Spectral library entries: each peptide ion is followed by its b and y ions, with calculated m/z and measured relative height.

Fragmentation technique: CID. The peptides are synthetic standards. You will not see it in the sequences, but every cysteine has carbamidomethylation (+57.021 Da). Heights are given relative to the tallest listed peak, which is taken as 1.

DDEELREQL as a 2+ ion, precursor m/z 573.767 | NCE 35
231.061;0.060 [b2]
260.160;0.040 [y2]
329.698;0.030 [y5²⁺]
360.104;0.080 [b3]
379.669;0.020 [b6²⁺]
389.203;0.070 [y3]
394.219;0.010 [y6²⁺]
444.191;0.060 [b7²⁺]
458.740;0.130 [y7²⁺]
489.146;0.170 [b4]
508.220;1.000 [b8²⁺]
516.254;0.210 [y8²⁺]
545.304;0.410 [y4]
602.230;0.180 [b5]
658.388;0.190 [y5]
758.332;0.220 [b6]
787.431;0.130 [y6]
887.374;0.140 [b7]
916.473;0.040 [y7]
1015.433;0.160 [b8]

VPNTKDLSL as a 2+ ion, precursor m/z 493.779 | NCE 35
197.128;0.030 [b2]
219.134;0.040 [y2]
395.719;0.010 [y7²⁺]
412.219;0.010 [b4]
428.232;0.040 [b8²⁺]
444.245;1.000 [y8²⁺]
575.340;0.030 [y5]
655.341;0.010 [b6]
676.388;0.050 [y6]
768.425;0.050 [b7]
790.430;0.140 [y7]
855.457;0.040 [b8]
887.483;0.050 [y8]

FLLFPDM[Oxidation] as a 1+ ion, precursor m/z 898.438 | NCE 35
261.160;0.010 [b2]
281.080;0.070 [y2]
374.244;0.020 [b3]
378.133;1.000 [y3]
521.312;0.060 [b4]
525.201;0.370 [y4]
618.365;0.030 [b5]
638.285;0.090 [y5]
733.392;0.040 [b6]

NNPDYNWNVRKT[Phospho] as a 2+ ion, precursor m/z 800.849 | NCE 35
326.146;0.050 [b3]
328.127;0.070 [y2]
441.173;0.070 [b4]
442.213;0.060 [y6²⁺]
484.228;0.110 [y3]
499.234;0.200 [y7²⁺]
580.766;0.230 [y8²⁺]
583.296;0.110 [y4]
604.236;0.060 [b5]
637.289;0.060 [b10²⁺]
638.280;0.460 [y9²⁺]
686.806;1.000 [y10²⁺]
697.339;0.140 [y5]
701.337;0.290 [b11²⁺]
718.279;0.100 [b6]
743.827;0.430 [y11²⁺]
883.419;0.060 [y6]
904.358;0.050 [b7]
997.461;0.100 [y7]
1018.401;0.040 [b8]
1117.470;0.050 [b9]
1160.525;0.140 [y8]
1273.571;0.040 [b10]
1275.552;0.050 [y9]
1372.604;0.100 [y10]

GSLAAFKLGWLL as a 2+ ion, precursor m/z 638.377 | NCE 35
245.186;0.170 [y2]
258.145;0.030 [b3]
329.182;0.080 [b4]
338.195;0.010 [b7²⁺]
365.237;0.010 [y6²⁺]
400.219;0.120 [b5]
431.265;0.120 [y3]
438.771;0.010 [y7²⁺]
474.289;0.020 [y8²⁺]
488.287;0.180 [y4]
509.808;0.060 [y9²⁺]
516.287;0.210 [b10²⁺]
547.287;0.160 [b6]
566.350;0.130 [y10²⁺]
572.829;1.000 [b11²⁺]
601.371;0.210 [y5]
609.866;0.330 [y11²⁺]
675.382;0.090 [b7]
729.466;0.240 [y6]
788.466;0.270 [b8]
845.488;0.270 [b9]
876.534;0.500 [y7]
947.571;0.310 [y8]
1018.608;0.200 [y9]
1031.567;0.520 [b10]
1144.651;0.110 [b11]

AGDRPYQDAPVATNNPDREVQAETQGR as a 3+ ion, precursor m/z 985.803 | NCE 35
400.194;0.050 [b4]
461.247;0.090 [y4]
587.302;0.340 [y10²⁺]
590.289;0.020 [y5]
644.816;0.020 [y11²⁺]
660.310;0.050 [b6]
661.326;0.070 [y6]
693.342;0.040 [y12²⁺]
750.363;0.020 [y13²⁺]
788.369;0.020 [b7]
789.385;0.050 [y7]
807.385;0.030 [y14²⁺]
888.453;0.070 [y8]
893.427;0.050 [y16²⁺]
903.396;0.550 [b8]
942.962;0.030 [y17²⁺]
969.956;0.030 [b18²⁺]
974.433;0.100 [b9]
991.488;0.030 [y18²⁺]
1017.496;0.090 [y9]
1027.006;1.000 [y19²⁺]
1034.478;0.050 [b19²⁺]
1071.485;0.010 [b10]
1084.520;0.050 [y20²⁺]
1148.549;0.050 [y21²⁺]
1170.554;0.040 [b11]
1173.597;0.040 [y10]
1183.560;0.030 [b22²⁺]
1241.591;0.030 [b12]
1248.081;0.150 [b23²⁺]
1278.607;0.280 [y23²⁺]
1298.605;0.020 [b24²⁺]
1456.682;0.010 [b14]
1570.724;0.020 [b15]
1782.804;0.070 [b17]
1785.847;0.020 [y16]